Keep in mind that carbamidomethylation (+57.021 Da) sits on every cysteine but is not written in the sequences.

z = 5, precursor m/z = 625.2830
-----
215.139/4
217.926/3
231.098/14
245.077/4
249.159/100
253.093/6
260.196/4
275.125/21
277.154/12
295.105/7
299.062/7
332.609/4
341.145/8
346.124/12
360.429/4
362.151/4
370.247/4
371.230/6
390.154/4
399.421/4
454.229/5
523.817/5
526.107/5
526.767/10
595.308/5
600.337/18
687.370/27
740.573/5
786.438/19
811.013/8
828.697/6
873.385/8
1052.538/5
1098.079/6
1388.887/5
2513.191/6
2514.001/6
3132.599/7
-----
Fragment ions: 260.20 -> y2, 600.34 -> y5, 687.37 -> y6, 786.44 -> y7, 1052.54 -> y9, 526.77 -> y9^2, 595.31 -> y10^2, 277.15 -> b2, 370.25 -> y3-H2O, 371.23 -> y3-NH3, 249.16 -> a2, 215.14 -> internal LT, 231.10 -> internal TE, 245.08 -> internal ED, 253.09 -> internal HD, 275.13 -> internal HH, 341.15 -> internal PDQ, 346.12 -> internal TED, 390.15 -> internal HHD, 454.23 -> internal PDQI
Candidate sequences: {"YLTEDASEHSHHHHHDHHEVSPDQIK": "probable"}
Mods: none
Calculated monoisotopic mass: 3121.3775 Da
Explained intensity: 75%
Cleavages seen: 7 of 25
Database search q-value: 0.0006
Observed mass: 3121.379 Da

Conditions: Cleaved with trypsin.